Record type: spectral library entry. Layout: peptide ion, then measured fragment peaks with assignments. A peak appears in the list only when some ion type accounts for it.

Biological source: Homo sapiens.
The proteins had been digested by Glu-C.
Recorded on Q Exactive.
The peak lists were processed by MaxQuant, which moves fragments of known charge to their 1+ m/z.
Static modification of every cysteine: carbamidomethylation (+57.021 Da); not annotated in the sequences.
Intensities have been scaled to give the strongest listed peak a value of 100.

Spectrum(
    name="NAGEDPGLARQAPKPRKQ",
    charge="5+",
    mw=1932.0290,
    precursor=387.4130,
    mz=np.array([147.076, 155.082, 158.092, 159.076, 169.060, 186.087, 187.071, 226.155, 264.665, 302.099, 372.151, 382.256, 427.241, 470.152, 487.178, 528.325, 656.417, 753.473, 1162.676, 1179.706, 1275.764, 1292.789, 1332.784, 1349.811, 1429.837, 1446.863, 1561.890, 1672.919, 1747.953]),
    intensity=np.array([1, 1, 7, 4, 1, 6, 4, 3, 1, 1, 2, 2, 2, 1, 4, 18, 1, 6, 1, 17, 3, 21, 7, 54, 10, 100, 9, 3, 2]),
    assignment=["y1", "int. PG", "a2", "int. GE-CO", "b2-NH3", "b2", "int. GE", "int. PK", "y4++", "int. GED", "b4", "int. KPR", "int. ARQA", "b5-NH3", "b5", "y4", "y5", "y6", "y10-NH3", "y10", "y11-NH3", "y11", "y12-NH3", "y12", "y13-NH3", "y13", "y14", "y15-H2O", "y16"]
)
Assignment confidence: high

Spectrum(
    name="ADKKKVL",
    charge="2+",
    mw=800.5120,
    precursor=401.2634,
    mz=np.array([72.081, 84.081, 86.097, 101.108, 132.102, 159.077, 187.071, 228.171, 231.170, 244.129, 257.197, 297.156, 356.266, 356.739, 357.233, 359.265, 385.292, 425.251, 443.263, 469.350, 484.361, 487.361, 500.319, 571.357, 598.428, 615.455, 642.430, 652.414, 670.425, 730.482, 801.520]),
    intensity=np.array([37, 26, 68, 3, 46, 16, 17, 3, 10, 6, 17, 2, 6, 6, 3, 8, 4, 4, 5, 1, 8, 16, 2, 12, 31, 72, 23, 26, 43, 40, 100]),
    assignment=["imm. V", "imm. K-NH3", "imm. L/I", "imm. K", "y1", "a2", "b2", "int. KV", "y2", "int. DK", "int. KK", "b3-H2O", "int. KKV", "y6-H2O++", "y6-NH3++", "y3", "int. KKK", "b4-H2O", "b4", "y4-H2O", "int. KKKV", "y4", "int. DKKK", "b5", "y5-NH3", "y5", "a6", "b6-H2O", "b6", "y6", "parent"]
)
Assignment confidence: high

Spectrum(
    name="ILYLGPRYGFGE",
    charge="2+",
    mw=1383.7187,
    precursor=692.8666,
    mz=np.array([102.055, 120.081, 130.050, 136.076, 143.118, 148.060, 171.113, 187.071, 199.180, 205.082, 227.175, 249.159, 277.154, 334.176, 390.238, 424.266, 447.261, 678.337, 825.388, 864.395, 882.410, 977.478, 995.493, 1033.581, 1158.557, 1237.670, 1271.644]),
    intensity=np.array([4, 15, 5, 62, 2, 14, 1, 4, 74, 10, 70, 26, 16, 4, 25, 1, 3, 2, 36, 5, 100, 1, 50, 1, 73, 2, 9]),
    assignment=["imm. E", "imm. F", "y1-H2O", "imm. Y", "int. LG-CO", "y1", "int. LG", "y2-H2O", "a2", "y2", "b2", "int. LY-CO", "int. LY", "int. YLG", "b3", "int. LGPR", "int. LYLG", "int. PRYGFG", "y7", "y8-H2O", "y8", "y9-H2O", "y9", "b9", "y10", "b11", "y11"]
)
Assignment confidence: high